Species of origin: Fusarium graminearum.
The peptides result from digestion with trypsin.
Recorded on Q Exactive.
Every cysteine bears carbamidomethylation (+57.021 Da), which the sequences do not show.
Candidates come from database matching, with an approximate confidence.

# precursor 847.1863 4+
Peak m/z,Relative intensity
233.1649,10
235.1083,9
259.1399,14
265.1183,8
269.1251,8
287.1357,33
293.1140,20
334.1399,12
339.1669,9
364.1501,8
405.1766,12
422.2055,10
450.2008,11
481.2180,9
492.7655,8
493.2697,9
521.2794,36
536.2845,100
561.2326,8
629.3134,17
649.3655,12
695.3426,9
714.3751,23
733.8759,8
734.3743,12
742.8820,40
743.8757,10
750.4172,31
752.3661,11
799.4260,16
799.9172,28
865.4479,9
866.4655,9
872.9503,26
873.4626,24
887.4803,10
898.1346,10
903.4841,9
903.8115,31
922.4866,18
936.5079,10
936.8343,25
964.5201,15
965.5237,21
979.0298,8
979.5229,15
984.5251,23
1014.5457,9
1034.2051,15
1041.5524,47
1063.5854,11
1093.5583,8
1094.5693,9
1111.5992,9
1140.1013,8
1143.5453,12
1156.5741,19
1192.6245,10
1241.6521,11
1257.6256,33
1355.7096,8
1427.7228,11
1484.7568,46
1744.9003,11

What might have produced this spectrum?
- GSAAYEVGLTSAHNAIVFIGGLTDGPHTIPYTR - confident, 99%

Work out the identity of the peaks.
536.2845 -> y4, 649.3655 -> y5 +I, 750.4172 -> y6 +T, 887.4803 -> y7 +H, 984.5251 -> y8 +P, 492.7655 -> y8(2+), 1041.5524 -> y9 +G, 521.2794 -> y9(2+), 1156.5741 -> y10 +D, 1257.6256 -> y11 +T, 629.3134 -> y11(2+), 1427.7228 -> y13 +GL, 714.3751 -> y13(2+), 1484.7568 -> y14 +G, 742.8820 -> y14(2+), 799.4260 -> y15(2+) +I, 1744.9003 -> y16 +F, 872.9503 -> y16(2+), 922.4866 -> y17(2+) +V, 979.0298 -> y18(2+) +I, 1014.5457 -> y19(2+) +A, 1140.1013 -> y21(2+) +HN, 903.4841 -> y26(3+), 936.5079 -> y27(3+) +V, 979.5229 -> y28(3+) +E, 287.1357 -> b4, 450.2008 -> b5 +Y, 259.1399 -> y2-17, 422.2055 -> y3-17, 733.8759 -> y14-18(2+), 734.3743 -> y14-17(2+), 269.1251 -> b4-18, 561.2326 -> b6-18, 235.1083 -> int. AY, 265.1183 -> int. YT, 293.1140 -> int. YE, 364.1501 -> int. AYE, 493.2697 -> y8(2+)+i, 936.8343 -> y27(3+)+i